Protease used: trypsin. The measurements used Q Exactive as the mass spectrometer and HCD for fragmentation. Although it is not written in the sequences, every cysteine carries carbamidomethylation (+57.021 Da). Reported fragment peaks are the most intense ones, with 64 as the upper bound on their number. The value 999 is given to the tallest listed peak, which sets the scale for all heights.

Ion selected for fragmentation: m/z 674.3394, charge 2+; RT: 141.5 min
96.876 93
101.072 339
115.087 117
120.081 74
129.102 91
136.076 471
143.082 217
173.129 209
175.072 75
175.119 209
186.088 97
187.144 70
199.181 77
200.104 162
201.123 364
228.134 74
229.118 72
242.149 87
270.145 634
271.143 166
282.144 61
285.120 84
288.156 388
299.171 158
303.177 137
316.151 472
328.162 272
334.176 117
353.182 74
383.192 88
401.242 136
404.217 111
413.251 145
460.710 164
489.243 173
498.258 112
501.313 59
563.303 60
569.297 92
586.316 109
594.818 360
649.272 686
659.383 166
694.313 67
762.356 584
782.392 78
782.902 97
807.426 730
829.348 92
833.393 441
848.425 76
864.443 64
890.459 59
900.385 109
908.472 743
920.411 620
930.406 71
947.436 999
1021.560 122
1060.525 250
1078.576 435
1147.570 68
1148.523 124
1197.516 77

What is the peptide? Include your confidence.
1. SSLLNAICGEQR, 0.99

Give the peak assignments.
101.072: Imm-Q
175.072: b2
175.119: y1
270.145: b3-H2O
288.156: b3
299.171: int(LNA)
303.177: y2
401.242: b4
489.243: y4
498.258: b5-NH3
569.297: b6-NH3
586.316: b6
649.272: y5
762.356: y6
833.393: y7
930.406: y8-NH3
947.436: y8
1060.525: y9
Probable second peptide in the scan: AAQGITPFTDLSK/2 at m/z 674.86, with b2 143.082, b4 328.162, y5 563.303, y7 807.426, y8 908.472, y9 1021.560, y10 1078.576